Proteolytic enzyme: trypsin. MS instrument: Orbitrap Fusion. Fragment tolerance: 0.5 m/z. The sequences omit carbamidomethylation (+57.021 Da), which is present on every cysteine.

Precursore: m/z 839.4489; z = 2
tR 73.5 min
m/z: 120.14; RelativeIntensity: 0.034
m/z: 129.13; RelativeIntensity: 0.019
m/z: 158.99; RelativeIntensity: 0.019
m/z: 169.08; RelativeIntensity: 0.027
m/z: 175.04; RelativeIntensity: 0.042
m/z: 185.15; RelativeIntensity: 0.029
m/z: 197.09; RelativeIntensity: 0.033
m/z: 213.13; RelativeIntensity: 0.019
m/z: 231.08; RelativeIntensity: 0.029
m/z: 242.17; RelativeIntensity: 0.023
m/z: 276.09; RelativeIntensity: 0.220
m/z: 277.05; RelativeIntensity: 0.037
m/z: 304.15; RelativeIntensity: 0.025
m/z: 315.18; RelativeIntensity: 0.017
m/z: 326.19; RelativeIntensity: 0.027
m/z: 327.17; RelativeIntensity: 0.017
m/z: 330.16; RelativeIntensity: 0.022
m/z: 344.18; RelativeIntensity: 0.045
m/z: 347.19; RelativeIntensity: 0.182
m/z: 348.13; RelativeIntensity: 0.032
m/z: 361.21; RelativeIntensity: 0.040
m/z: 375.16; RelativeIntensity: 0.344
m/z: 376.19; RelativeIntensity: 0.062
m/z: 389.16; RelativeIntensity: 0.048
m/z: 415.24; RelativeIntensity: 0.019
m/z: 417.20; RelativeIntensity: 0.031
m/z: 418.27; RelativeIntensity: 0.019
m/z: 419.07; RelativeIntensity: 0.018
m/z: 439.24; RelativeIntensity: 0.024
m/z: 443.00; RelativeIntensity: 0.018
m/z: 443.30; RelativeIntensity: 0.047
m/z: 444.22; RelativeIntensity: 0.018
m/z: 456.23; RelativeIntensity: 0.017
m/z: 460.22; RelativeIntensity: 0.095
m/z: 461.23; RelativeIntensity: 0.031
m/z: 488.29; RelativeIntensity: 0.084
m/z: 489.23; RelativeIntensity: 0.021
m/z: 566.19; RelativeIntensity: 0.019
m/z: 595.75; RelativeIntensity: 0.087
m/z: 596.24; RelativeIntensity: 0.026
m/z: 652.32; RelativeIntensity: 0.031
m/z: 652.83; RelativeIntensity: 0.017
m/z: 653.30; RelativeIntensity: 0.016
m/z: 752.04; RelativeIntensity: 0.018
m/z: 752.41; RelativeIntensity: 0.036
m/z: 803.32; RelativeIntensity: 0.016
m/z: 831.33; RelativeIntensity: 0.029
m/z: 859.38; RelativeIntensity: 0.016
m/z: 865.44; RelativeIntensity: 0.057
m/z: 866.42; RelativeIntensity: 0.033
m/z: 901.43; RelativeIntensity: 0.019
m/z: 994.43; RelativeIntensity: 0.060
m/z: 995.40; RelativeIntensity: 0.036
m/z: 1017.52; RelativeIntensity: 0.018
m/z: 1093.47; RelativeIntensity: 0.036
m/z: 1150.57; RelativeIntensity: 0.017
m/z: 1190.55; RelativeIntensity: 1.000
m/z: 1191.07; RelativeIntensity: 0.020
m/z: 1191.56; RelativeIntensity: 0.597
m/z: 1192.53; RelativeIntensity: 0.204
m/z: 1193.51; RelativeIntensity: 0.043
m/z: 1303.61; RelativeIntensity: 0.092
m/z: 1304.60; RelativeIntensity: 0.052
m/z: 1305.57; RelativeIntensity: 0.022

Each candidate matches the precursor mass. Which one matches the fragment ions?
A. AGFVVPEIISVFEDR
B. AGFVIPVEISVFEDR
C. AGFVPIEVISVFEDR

B = AGFVIPVEISVFEDR. Matched b and y ions: 10 for A, 15 for B and 11 for C.

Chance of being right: 99%
Marked peaks:
Imm-F	120.14
y1	175.04
b3	276.09
a4	347.19
b4	375.16
b4 M+1	376.19
a5	460.22
b5	488.29
b5 M+1	489.23
y4	566.19
y10^2	595.75
y11^2	652.32
y6	752.41
y7	865.44
y7 M+1	866.42
y8	994.43
y8 M+1	995.40
y9	1093.47
y10	1190.55
y11	1303.61
y11 M+1	1304.60